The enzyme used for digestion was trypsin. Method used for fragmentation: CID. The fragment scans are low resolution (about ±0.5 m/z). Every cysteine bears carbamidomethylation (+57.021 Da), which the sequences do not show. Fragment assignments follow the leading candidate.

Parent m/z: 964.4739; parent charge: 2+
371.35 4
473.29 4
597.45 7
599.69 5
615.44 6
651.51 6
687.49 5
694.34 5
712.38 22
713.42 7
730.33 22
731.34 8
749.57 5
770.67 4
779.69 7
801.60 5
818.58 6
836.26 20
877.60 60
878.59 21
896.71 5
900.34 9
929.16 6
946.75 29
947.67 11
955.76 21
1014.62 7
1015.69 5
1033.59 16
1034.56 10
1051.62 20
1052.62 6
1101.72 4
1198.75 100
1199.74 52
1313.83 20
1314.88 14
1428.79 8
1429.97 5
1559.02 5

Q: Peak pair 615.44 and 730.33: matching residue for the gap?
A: The difference is 114.89, which corresponds to aspartate (D), residue mass 115.03.

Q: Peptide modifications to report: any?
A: Modifications to report: none.

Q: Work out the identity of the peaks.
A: 651.51 y5+, 877.60 y7+ +PE, 1014.62 y8+ +H, 1101.72 y9+ +S, 1198.75 y10+ +P, 1313.83 y11+ +D, 1428.79 y12+ +D, 779.69 y13++ +E, 836.26 y14++ +I, 900.34 y15++ +K, 371.35 b3+ +EKI, 615.44 b5+ +ED, 730.33 b6+ +D, 1051.62 b9+ +PSH, 597.45 b5-H2O+, 712.38 b6-H2O+, 1033.59 b9-H2O+, 955.76 precursor-H2O++, 731.34 b6+ iso1, 878.59 y7+ iso1, 1015.69 y8+ iso1, 1052.62 b9+ iso1, 1199.74 y10+ iso1, 1314.88 y11+ iso1, 1429.97 y12+ iso1

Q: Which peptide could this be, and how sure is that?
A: EKIEDDPSHPEYIVTR
Certainty: 99%